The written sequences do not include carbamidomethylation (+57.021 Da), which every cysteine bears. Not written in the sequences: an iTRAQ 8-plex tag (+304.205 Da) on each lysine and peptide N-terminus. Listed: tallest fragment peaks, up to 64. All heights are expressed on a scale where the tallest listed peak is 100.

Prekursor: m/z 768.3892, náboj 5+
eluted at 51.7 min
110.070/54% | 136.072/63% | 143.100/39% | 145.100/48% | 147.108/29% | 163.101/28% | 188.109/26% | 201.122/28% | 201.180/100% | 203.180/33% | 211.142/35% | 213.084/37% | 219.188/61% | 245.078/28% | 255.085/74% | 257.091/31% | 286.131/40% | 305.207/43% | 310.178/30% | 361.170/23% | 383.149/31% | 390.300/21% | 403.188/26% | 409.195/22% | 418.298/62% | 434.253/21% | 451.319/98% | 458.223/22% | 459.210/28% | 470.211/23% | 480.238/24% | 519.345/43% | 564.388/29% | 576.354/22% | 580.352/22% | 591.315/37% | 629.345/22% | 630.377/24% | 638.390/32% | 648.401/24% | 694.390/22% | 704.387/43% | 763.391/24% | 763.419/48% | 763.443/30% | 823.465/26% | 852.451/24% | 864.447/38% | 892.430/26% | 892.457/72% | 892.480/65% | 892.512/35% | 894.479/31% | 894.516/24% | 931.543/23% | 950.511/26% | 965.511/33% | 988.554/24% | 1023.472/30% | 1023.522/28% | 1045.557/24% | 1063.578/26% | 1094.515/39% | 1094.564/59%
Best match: LTEDEMAFFSQSALNYSNLAQAHAAENEK
Estimated probability: 90%
Other candidates: nothing close
Mods: only the fixed ones
Mass error: +8.3 ppm
Matched intensity: 25%
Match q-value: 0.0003
Precursor neutral mass: 3836.910 Da
Peaks accounted for:
ion	m/z
y(1)	451.319
y(2)	580.352
y(3)	694.390
y(5)	894.479
y(6)	965.511
b(1)	418.298
b(2)	519.345
b(4)	763.419
b(5)	892.457
b(7)	1094.515
b(3)-18	630.377
a(1)	390.300
immonium H	110.070

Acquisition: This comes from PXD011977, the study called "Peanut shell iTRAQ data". Sample from Arachis hypogaea. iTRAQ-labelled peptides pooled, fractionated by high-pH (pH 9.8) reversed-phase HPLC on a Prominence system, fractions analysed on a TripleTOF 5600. Proteins were cut into peptides with trypsin. The mass spectrometer used for acquisition was TripleTOF 5600.